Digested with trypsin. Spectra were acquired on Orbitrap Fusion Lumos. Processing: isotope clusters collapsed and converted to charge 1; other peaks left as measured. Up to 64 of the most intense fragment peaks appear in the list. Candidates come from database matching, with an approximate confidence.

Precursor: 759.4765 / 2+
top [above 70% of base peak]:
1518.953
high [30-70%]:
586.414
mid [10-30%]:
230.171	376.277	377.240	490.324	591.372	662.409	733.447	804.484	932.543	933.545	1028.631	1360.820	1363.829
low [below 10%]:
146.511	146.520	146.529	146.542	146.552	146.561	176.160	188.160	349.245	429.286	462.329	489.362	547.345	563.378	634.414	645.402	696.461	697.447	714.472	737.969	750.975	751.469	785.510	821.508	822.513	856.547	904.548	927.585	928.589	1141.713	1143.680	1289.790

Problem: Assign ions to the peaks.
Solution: 376.277 y1, 489.362 y2, 586.414 y3, 714.472 y4, 785.510 y5, 856.547 y6, 927.585 y7, 1028.631 y8, 1141.713 y9, 377.240 b1, 490.324 b2, 591.372 b3, 662.409 b4, 733.447 b5, 804.484 b6, 932.543 b7, 696.461 y4-18, 697.447 y4-17, 349.245 a1, 462.329 a2, 563.378 a3, 634.414 a4, 904.548 a7, 230.171 tag ion, 928.589 y7 isotope, 933.545 b7 isotope

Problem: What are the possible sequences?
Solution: [TMT6plex]-FLTAAAQPLK[TMT6plex]
Confidence: 0.99

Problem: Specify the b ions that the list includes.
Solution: b1, b2, b3, b4, b5, b6 and b7.

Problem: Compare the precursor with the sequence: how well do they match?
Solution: Computed m/z 759.4764, giving +0.1 ppm error.

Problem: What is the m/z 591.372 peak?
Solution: m/z 591.372 is due to b3, that is, the first 3 residues (FLT), charge 1+.

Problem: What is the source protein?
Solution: Triokinase/FMN cyclase (Tkfc, Q8VC30), residues 454 to 463.